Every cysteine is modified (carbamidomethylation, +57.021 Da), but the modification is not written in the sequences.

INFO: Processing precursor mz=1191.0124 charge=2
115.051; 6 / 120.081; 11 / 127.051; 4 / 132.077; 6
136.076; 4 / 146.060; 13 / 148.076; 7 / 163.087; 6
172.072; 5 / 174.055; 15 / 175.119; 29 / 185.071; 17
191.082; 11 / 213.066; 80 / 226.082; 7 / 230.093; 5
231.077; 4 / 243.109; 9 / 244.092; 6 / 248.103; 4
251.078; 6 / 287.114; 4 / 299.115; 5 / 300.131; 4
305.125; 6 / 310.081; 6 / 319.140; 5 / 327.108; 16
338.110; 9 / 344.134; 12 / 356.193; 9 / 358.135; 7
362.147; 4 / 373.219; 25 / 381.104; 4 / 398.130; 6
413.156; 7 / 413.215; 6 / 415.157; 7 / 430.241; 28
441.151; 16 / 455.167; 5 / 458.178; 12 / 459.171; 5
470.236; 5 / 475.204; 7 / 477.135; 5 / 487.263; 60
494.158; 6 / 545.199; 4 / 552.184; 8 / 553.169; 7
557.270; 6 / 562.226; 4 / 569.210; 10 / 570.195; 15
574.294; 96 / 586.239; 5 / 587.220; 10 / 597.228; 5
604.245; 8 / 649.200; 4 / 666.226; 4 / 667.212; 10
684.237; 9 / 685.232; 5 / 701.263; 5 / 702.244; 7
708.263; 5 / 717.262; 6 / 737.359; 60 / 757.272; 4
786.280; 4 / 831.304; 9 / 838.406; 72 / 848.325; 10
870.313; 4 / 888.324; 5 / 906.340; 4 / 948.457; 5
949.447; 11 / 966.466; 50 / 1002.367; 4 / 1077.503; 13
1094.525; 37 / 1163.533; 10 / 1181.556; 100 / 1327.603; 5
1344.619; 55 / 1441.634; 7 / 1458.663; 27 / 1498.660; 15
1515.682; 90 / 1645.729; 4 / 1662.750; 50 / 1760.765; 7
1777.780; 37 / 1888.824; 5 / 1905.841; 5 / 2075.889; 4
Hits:
* GGW[Trp->Kynurenin]GNQDFGNYSQQTYSGGPTR [strong]
Molecular formula: C101H141N31O37; Intensity explained: 72%; Backbone bonds with an ion: 19 of 21; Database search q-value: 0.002; Protein: Heterogeneous nuclear ribonucleoprotein A1, A2/B1 homolog (LOC118269926, A0A2H1VBA5); Organism: Spodoptera frugiperda
Peak assignments: y1 (175.119); y3 (373.219); y4 (430.241); y5 (487.263); y6 (574.294); y7 (737.359); y8 (838.406); y9 (966.466); y10 (1094.525); y11 (1181.556); y12 (1344.619); y13 (1458.663); y14 (1515.682); y15 (1662.750); y16 (1777.780); y17 (1905.841); b2 (115.051); b3 (305.125); b4 (362.147); b6 (604.245); y3-NH3 (356.193); y4-NH3 (413.215); y5-NH3 (470.236); y6-NH3 (557.270); y9-H2O (948.457); y9-NH3 (949.447); y10-NH3 (1077.503); y12-NH3 (1327.603); y13-NH3 (1441.634); y14-NH3 (1498.660); y15-NH3 (1645.729); y16-NH3 (1760.765); y17-NH3 (1888.824); b3-H2O (287.114); b4-H2O (344.134); b5-H2O (458.178); b6-H2O (586.239); b6-NH3 (587.220); b7-H2O (701.263); b7-NH3 (702.244); b8-H2O (848.325); b9-NH3 (906.340); int GN (172.072); int NQ (243.109); int QD (244.092); int GW[Trp->Kynurenin] (248.103); int GNQ (300.131); int FGN (319.140); int NQD (358.135); int GNQD (415.157); Imm-F (120.081); Imm-Y (136.076)

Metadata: The study's record names Spodoptera frugiperda and Trichoplusia ni. The sample: strain: Sf21; material: cells; extract: tryptic peptides, high pH reversed-phase prefractionated; method: MaxQuant Andromeda peak list, HCD FTMS. Proteolytic enzyme: trypsin. Note that fragments of known charge are reported as if singly charged.